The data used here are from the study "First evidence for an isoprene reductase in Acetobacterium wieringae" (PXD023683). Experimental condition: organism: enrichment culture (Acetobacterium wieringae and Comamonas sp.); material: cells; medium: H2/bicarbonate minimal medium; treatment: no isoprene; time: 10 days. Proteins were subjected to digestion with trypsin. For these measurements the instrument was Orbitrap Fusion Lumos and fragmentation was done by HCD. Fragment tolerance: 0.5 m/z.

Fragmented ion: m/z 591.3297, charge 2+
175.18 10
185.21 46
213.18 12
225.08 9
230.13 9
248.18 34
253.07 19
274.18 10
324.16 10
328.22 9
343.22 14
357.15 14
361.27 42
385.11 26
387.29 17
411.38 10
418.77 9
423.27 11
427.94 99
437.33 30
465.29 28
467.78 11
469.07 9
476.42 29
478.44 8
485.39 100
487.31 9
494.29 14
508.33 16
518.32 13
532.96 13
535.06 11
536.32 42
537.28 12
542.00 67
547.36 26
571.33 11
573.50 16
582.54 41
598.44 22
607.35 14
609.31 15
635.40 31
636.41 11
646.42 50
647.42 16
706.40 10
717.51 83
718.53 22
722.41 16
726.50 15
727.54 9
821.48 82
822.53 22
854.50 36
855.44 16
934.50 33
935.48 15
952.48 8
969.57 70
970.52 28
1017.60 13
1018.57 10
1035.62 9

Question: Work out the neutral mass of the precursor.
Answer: Neutral mass = 2 × (m/z − 1.00728) = 1180.645 Da.

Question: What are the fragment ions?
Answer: 248.18 is y2, 361.27 is y3, 547.36 is y5, 274.18 is y5 2+, 646.42 is y6, 717.51 is y7, 854.50 is y8, 427.94 is y8 2+, 969.57 is y9, 485.39 is y9 2+, 542.00 is y10 2+, 213.18 is b2, 328.22 is b3, 465.29 is b4, 536.32 is b5, 635.40 is b6, 706.40 is b7, 821.48 is b8, 934.50 is b9, 1035.62 is b10, 952.48 is y9-NH3, 518.32 is b5-H2O, 1017.60 is b10-H2O, 185.21 is a2, 437.33 is a4, 508.33 is a5, 607.35 is a6, 476.42 is y4 or y9-H2O 2+, 582.54 is p-H2O 2+, 537.28 is b5 13C, 636.41 is b6 13C, 647.42 is y6 13C, 718.53 is y7 13C, 822.53 is b8 13C, 855.44 is y8 13C, 935.48 is b9 13C, 970.52 is y9 13C, 1018.57 is b10-H2O 13C

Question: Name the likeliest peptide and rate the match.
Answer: VLDHAVADLTK (very strong, 99%)

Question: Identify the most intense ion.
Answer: What appears at m/z 485.39 is y9 2+, namely the last 9 residues (DHAVADLTK), charge 2+.